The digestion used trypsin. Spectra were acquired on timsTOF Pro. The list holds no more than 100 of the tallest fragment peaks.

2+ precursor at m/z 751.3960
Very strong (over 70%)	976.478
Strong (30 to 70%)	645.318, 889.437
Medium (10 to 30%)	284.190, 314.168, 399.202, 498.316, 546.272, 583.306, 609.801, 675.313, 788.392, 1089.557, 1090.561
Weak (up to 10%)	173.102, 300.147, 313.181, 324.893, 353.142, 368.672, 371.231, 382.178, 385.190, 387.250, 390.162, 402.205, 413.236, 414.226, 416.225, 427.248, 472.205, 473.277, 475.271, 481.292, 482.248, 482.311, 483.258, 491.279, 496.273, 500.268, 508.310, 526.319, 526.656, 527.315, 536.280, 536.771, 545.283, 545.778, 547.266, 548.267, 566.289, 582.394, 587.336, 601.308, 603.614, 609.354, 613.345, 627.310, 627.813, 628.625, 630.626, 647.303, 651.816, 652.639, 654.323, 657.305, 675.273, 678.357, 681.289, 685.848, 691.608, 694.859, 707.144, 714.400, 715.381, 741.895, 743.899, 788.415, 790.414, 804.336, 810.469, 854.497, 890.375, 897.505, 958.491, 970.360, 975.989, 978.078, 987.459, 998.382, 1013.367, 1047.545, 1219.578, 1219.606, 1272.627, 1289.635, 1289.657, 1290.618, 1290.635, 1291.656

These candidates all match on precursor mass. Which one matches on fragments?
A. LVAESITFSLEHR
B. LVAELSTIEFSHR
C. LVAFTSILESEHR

B fits best. The number of matched b and y ions is 12 for A, 16 for B and 6 for C.

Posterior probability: 99%
Matched peaks: 399.202 = y3, 546.272 = y4, 675.313 = y5, 788.415 = y6, 889.437 = y7, 976.478 = y8, 1089.557 = y9, 545.283 = y9^2, 609.801 = y10^2, 1289.657 = y11, 645.318 = y11^2, 694.859 = y12^2, 284.190 = b3, 413.236 = b4, 526.319 = b5, 613.345 = b6, 714.400 = b7, 382.178 = y3-NH3, 657.305 = y5-H2O, 536.280 = y9-H2O^2, 536.771 = y9-NH3^2, 1272.627 = y11-NH3, 685.848 = y12-H2O^2, 508.310 = b5-H2O, 314.168 = internal AEL